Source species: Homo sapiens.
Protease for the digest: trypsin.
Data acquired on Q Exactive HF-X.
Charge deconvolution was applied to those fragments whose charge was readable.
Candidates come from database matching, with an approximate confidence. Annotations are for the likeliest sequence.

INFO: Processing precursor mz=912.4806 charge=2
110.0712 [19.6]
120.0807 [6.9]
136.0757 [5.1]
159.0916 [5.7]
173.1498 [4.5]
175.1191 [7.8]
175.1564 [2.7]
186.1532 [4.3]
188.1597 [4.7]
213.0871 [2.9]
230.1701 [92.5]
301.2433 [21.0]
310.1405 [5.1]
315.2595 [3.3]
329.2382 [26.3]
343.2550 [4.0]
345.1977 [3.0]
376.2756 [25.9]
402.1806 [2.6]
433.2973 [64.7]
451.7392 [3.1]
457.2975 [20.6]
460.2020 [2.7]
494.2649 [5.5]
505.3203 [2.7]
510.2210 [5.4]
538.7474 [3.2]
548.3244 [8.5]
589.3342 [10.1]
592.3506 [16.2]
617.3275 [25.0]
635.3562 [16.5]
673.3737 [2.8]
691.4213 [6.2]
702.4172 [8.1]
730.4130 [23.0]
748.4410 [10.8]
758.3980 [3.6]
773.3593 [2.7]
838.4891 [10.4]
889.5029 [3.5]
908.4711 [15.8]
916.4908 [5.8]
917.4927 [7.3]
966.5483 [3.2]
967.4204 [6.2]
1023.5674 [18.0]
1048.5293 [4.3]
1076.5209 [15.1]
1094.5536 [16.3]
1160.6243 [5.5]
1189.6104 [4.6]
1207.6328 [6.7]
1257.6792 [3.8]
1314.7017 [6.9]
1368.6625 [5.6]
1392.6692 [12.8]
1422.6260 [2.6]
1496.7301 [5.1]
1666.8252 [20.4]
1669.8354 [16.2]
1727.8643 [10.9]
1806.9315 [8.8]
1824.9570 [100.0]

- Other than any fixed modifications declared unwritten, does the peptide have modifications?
  Yes, report a TMT 6/10/11-plex tag on the N-terminus, carbamidomethylation on C3, carbamidomethylation on C6 and a TMT 6/10/11-plex tag on K11.

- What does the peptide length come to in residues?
  Length: 11 residues.

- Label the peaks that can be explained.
  159.0916	imm(W)
230.1701	cleaved tag
301.2433	a1
329.2382	b1
376.2756	y1
402.1806	int QC(cam)L
433.2973	y2
457.2975	b2
460.2020	int C(cam)LW
548.3244	y3
589.3342	a3
617.3275	b3
635.3562	y4
702.4172	a4
730.4130	b4
748.4410	y5
908.4711	y6
916.4908	b5
1048.5293	a6
1076.5209	b6
1094.5536	y7
1189.6104	b7
1207.6328	y8

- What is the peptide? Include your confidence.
  (tmt)-VQC(cam)LWC(cam)LSDGK(tmt)
Probability: 99%
Next best: none found